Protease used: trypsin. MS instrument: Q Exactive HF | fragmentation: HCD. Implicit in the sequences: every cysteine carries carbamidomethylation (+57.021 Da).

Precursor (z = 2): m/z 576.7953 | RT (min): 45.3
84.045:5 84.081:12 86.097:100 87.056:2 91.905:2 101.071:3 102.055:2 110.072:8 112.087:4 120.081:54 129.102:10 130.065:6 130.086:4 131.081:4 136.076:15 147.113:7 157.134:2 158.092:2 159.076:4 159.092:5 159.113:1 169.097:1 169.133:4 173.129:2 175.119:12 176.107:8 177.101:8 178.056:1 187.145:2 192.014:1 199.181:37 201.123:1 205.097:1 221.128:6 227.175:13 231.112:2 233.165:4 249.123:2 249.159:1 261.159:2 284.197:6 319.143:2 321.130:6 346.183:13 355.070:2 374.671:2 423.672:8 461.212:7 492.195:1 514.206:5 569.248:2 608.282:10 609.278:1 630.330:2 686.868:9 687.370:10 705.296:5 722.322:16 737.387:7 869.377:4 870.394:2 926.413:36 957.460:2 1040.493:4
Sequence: no peptide assigned
Measured neutral mass: 1151.576 Da